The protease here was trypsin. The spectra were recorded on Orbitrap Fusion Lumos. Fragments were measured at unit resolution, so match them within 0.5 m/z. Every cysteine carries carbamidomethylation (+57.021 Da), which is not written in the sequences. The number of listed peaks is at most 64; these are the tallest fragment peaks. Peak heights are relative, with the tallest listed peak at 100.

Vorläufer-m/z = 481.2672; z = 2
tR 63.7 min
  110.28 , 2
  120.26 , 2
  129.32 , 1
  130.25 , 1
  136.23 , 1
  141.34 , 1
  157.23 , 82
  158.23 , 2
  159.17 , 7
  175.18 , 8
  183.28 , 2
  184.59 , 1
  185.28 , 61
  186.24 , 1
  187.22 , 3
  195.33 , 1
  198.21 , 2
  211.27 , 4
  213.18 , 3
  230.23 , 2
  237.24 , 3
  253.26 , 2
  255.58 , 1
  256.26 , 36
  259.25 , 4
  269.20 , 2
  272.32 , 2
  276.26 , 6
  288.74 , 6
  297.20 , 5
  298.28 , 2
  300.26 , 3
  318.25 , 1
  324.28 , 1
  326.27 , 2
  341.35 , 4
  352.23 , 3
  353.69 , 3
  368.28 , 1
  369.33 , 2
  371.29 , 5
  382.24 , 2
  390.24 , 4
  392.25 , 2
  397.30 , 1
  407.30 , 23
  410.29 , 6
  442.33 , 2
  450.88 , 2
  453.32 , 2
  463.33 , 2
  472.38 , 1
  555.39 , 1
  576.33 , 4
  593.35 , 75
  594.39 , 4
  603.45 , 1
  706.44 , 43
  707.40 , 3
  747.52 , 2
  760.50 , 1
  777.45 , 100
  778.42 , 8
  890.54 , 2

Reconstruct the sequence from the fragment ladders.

For the precursor at m/z 481.2672 in charge state 2+, the neutral mass is 960.520 Da.

Beginning at water plus a proton (19.018), read the y ions from the C-terminus:
y1 175.18: +156.16 = R
y2 276.26: +101.08 = T
y3 407.30: +131.04 = M
y4 593.35: +186.05 = W
y5 706.44: +113.09 = L/I
y6 777.45: +71.01 = A
y7 890.54: +113.09 = L/I
From the last y ion to the whole peptide (MH+): 70.99 = A

In the b series, reading runs from the N-terminus and begins at a proton (1.007):
b2 185.28: +184.27 = a gap that could be A + L/I, or P + S
b3 256.26: +70.98 = A
b4 369.33: +113.07 = L/I

ALALWMTR matches; calculated mass 960.522 Da. These steps cannot tell L from I.

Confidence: 0.99
Annotated peaks: 157.23 is a2, 159.17 is immonium W, 175.18 is y1, 185.28 is b2, 256.26 is b3, 259.25 is y2-NH3, 276.26 is y2, 297.20 is y4(2+), 341.35 is a4, 369.33 is b4, 390.24 is y3-NH3, 407.30 is y3, 576.33 is y4-NH3, 593.35 is y4, 594.39 is y4 M+1, 706.44 is y5, 707.40 is y5 M+1, 777.45 is y6, 778.42 is y6 M+1, 890.54 is y7